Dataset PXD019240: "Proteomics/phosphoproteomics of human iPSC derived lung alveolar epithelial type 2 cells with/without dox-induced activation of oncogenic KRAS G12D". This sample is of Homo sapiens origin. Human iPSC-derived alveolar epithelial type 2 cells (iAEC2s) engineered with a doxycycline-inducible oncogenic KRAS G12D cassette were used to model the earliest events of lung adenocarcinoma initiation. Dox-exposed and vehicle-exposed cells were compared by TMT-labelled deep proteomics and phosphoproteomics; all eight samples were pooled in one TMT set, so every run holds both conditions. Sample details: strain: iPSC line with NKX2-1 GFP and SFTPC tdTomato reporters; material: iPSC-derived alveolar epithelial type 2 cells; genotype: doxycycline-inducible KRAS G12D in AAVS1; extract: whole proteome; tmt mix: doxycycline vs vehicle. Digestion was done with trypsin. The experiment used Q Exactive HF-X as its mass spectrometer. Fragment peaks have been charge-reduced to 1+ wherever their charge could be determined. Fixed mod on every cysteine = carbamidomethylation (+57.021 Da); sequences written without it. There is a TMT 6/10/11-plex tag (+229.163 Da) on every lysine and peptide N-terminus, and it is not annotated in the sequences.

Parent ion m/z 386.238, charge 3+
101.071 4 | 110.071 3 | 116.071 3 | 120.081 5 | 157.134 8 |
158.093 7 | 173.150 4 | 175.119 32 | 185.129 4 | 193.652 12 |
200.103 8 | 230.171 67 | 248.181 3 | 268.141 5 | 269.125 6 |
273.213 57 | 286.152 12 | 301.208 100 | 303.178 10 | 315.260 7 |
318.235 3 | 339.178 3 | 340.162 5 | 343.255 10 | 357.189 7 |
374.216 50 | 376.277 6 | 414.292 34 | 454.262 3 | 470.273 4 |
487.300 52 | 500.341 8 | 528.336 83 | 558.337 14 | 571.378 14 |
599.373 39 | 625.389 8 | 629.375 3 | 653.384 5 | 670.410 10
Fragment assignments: 101.07 is imm(Q), 157.13 is internal AL-CO, 158.09 is y1-NH3+, 175.12 is y1+, 185.13 is internal AL, 200.10 is internal AQ, 230.17 is intact tag, 273.21 is a1+, 286.15 is y2-NH3+, 301.21 is b1+, 303.18 is y2+, 357.19 is y3-NH3+, 374.22 is y3+, 414.29 is b2+, 470.27 is y4-NH3+, 487.30 is y4+, 500.34 is a3+, 528.34 is b3+, 558.34 is y5+, 571.38 is a4+, 599.37 is b4+, 629.38 is y6+, 653.38 is b5-NH3+, 670.41 is b5+
Match: AINAALAQR [confident]
Modifications: only the fixed ones
Molecular formula: C47[13C]4H90N15[15N]O14
Theoretical neutral mass: 1155.6927 Da
Backbone bonds with an ion: 8 of 8
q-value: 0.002
Organism: Homo sapiens
Observed mass: 1155.692 Da